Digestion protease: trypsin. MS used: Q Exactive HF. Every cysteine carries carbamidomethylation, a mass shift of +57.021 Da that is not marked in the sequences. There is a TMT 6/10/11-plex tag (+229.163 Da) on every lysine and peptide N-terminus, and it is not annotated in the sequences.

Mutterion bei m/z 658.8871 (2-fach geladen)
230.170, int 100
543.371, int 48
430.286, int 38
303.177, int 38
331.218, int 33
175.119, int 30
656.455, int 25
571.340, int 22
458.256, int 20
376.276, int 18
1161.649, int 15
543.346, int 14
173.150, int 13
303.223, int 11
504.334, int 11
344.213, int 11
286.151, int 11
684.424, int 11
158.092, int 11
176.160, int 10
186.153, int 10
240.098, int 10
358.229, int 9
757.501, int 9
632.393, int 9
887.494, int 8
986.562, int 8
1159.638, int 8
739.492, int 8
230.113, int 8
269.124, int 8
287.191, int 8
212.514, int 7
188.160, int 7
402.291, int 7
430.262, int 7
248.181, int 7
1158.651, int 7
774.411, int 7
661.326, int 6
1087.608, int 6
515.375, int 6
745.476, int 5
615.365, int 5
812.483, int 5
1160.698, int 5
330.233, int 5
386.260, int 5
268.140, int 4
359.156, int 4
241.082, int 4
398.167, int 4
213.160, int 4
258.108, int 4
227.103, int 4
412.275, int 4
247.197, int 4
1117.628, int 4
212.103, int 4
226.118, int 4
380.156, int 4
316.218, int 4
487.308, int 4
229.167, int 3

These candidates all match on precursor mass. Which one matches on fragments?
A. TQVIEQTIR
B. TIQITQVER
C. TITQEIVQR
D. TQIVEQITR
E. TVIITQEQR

The answer is E. For the b and y ions, the match counts are 3 for A, 3 for B, 4 for C, 3 for D and 11 for E.

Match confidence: 0.90
Explained peaks: 230.170 is intact tag | 543.371 is b3 | 430.286 is b2 | 303.177 is y2 | 331.218 is b1 | 175.119 is y1 | 656.455 is b4 | 303.223 is a1 | 286.151 is y2-NH3 | 158.092 is y1-NH3 | 240.098 is int QE-H2O | 757.501 is b5 | 887.494 is y7 | 986.562 is y8 | 739.492 is b5-H2O | 230.113 is int TQ | 402.291 is a2 | 774.411 is y6 | 661.326 is y5 | 515.375 is a3 | 359.156 is int TQE | 213.160 is int VI | 258.108 is int QE | 412.275 is b2-H2O | 212.103 is int TQ-H2O
Probable second peptide in the scan: NNLIQQK [z=2] - 376.276 is y1 | 458.256 is b2 | 504.334 is y2 | 571.340 is b3 | 632.393 is y3 | 684.424 is b4 | 745.476 is y4 | 812.483 is b5